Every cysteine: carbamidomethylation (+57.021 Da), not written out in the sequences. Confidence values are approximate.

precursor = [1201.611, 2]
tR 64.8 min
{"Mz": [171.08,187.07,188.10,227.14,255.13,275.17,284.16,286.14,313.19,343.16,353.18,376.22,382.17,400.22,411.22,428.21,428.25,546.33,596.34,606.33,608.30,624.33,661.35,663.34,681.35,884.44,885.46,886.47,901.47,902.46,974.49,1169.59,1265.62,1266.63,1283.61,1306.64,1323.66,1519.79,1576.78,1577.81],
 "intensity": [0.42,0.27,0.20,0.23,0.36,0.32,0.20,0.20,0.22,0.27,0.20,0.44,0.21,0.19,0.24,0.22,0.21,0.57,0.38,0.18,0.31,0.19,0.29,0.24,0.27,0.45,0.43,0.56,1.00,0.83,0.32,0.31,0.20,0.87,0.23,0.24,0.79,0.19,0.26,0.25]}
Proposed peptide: GEVGLP[Oxidation]GLSGPVGPPGNP[Oxidation]GANGLTGAK (confidence 35%)
Marked peaks:
901.47: y10
1266.63: y14
1323.66: y15
546.33: y6
884.44: y10-NH3
376.22: y4
171.08: int P[Oxidation]G
275.17: y3
608.30: b7-H2O
1169.59: y13
343.16: b4
187.07: b2
1306.64: y15-NH3
227.14: int LP[Oxidation]
382.17: int PGNP[Oxidation]
286.14: b3
284.16: int GLP[Oxidation]
1519.79: y17

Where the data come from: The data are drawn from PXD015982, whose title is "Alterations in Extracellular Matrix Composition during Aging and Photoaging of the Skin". Sample organism: Homo sapiens. Proteins were cut into peptides with trypsin. Instrument = LTQ Orbitrap Velos.